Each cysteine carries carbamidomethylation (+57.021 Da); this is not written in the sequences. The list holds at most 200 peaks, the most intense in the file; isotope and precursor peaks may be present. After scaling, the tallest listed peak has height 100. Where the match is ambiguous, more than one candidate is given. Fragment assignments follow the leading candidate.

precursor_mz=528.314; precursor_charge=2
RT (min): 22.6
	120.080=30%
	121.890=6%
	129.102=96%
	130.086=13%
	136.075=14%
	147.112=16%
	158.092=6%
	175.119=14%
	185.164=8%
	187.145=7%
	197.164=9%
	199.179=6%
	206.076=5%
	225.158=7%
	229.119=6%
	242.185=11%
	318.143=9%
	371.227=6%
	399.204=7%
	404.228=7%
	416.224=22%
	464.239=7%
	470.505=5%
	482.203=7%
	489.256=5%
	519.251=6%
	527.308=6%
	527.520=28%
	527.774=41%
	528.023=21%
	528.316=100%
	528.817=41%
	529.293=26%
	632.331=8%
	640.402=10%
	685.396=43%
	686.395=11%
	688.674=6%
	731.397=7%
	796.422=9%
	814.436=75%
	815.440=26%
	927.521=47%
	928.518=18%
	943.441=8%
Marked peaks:
y1: 175.119
y4: 416.224
y7: 685.396
y8: 814.436
y9: 927.521
b2: 242.185
b3: 371.227
b6: 640.402
y1-NH3: 158.092
y8-H2O: 796.422
b2-NH3: 225.158
y7 isotope: 686.395
y8 isotope: 815.440
y9 isotope: 928.518
Suggested sequence: KLEGVIPGSR
ID confidence: almost certain
Molecular formula: C46H82N14O14; Theoretical neutral mass: 1054.6135 Da; Intensity explained: 35%; Precursor neutral mass: 1054.613 Da; Order taken from the database: G4-I6, P7-S9

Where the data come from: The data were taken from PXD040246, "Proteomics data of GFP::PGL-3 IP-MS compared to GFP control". Organism(s): Caenorhabditis elegans. The sample: material: embryos; treatment: heat stress (26 °C); extract: GFP-Trap immunoprecipitation. Peptides were produced with trypsin as the protease. MS/MS on Orbitrap Exploris 480, fragmentation by HCD.